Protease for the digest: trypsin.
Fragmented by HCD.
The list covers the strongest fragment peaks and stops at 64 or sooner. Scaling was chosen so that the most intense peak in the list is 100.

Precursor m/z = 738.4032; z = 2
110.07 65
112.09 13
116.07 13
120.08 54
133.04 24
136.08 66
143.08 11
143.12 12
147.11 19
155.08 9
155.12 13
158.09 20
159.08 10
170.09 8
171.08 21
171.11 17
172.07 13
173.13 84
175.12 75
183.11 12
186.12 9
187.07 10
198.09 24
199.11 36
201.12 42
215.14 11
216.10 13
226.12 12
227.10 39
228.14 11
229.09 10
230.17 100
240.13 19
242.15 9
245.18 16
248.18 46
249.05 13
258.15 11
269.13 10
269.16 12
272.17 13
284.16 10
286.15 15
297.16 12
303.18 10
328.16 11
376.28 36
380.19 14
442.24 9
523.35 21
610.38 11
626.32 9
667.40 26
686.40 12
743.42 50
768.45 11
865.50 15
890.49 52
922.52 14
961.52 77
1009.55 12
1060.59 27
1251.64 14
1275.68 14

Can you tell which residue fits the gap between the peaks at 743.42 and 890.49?
A residue mass of 147.07, that of phenylalanine (F), matches the observed gap of 147.07.

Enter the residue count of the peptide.
Its length is 15 residues.

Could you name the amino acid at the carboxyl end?
Residue: arginine (R).

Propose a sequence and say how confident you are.
- SLGGTVAFGGNVIQR (99%)

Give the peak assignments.
112.09: immonium R-NH3 | 120.08: immonium F | 158.09: y1-NH3 | 173.13: a2 | 175.12: y1 | 183.11: b2-H2O | 198.09: internal GGT-H2O | 201.12: b2 | 216.10: internal GGT | 228.14: internal LGG | 229.09: internal GGN | 240.13: b3-H2O | 258.15: b3 | 286.15: y2-NH3 | 297.16: b4-H2O | 303.18: y2 | 328.16: internal GGNV | 686.40: y6 | 743.42: y7 | 890.49: y8 | 961.52: y9 | 1060.59: y10 | 1275.68: y13